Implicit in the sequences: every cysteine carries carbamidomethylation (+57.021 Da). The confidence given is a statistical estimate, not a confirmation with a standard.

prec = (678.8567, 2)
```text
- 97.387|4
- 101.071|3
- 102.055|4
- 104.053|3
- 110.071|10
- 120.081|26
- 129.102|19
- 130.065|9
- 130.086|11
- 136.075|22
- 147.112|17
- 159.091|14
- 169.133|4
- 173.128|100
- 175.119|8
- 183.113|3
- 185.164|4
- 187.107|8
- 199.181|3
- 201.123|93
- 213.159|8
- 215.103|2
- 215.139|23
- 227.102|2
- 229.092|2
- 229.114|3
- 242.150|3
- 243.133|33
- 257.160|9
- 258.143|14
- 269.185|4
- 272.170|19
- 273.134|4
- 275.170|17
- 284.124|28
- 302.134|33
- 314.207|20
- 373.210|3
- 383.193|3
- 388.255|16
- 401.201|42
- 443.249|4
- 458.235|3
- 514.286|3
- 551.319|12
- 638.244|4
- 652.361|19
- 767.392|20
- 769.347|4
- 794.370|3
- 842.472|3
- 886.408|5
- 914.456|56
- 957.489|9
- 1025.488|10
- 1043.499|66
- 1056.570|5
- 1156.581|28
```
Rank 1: SLIEFDTYIQK (very strong)
Monoisotopic mass: 1355.6973 Da | Error: +1.2 ppm | Matched intensity: 72% | Precursor neutral mass: 1355.699 Da | Termini: one end was not made by the enzyme
Identified fragments:
Imm-Q: 101.071
Imm-E: 102.055
Imm-F: 120.081
y1-18: 129.102
y1-17: 130.086
Imm-Y: 136.075
y1: 147.112
a2: 173.128
b2-18: 183.113
b2: 201.123
internal IE-28: 215.139
internal IQ: 242.150
internal IE: 243.133
y2-18: 257.160
y2-17: 258.143
y2: 275.170
b3: 314.207
y3: 388.255
b4: 443.249
y4: 551.319
y5: 652.361
y6: 767.392
y7: 914.456
y8-18: 1025.488
y8: 1043.499
y9: 1156.581

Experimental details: Comparative proteomics of salivary glands from two phytophagous stink bugs, the invasive brown marmorated stink bug and the native southern green stink bug, to characterise salivary proteins potentially involved in plant-insect interactions. Salivary glands were dissected from mature females of each species and analysed by LC-MS/MS. Conditions of this sample: material: salivary glands (mature females); extract: soluble protein, trypsin digest. Protein cleavage by trypsin. The instrument in this experiment was Q Exactive Plus.